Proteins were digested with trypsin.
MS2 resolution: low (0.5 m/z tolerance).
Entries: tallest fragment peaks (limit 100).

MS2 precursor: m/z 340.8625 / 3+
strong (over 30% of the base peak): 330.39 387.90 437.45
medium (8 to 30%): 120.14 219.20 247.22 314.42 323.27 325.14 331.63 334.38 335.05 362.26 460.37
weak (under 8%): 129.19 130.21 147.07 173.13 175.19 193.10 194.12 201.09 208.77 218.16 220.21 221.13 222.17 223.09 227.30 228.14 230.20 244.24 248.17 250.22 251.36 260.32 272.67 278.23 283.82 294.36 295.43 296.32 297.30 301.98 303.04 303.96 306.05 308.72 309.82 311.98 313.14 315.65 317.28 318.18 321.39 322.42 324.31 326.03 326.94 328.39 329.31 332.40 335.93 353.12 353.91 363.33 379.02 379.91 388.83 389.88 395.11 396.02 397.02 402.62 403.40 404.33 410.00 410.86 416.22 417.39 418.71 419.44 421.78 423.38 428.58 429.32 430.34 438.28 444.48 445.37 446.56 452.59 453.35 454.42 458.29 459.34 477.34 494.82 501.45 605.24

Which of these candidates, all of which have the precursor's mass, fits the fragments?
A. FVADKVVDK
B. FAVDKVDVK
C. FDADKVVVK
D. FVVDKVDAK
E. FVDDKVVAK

E, i.e. FVDDKVVAK. b and y ion matches: 10 for A, 9 for B, 8 for C, 7 for D and 16 for E.

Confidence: 0.99
What each peak is: {"immonium F": 120.14, "y1": 147.07, "y2": 218.16, "a2": 219.20, "b2": 247.22, "y3": 317.28, "y6 2+": 330.39, "precursor-H2O 3+": 335.05, "b3": 362.26, "b3 isotope": 363.33, "y7 2+": 387.90, "y8 2+": 437.45}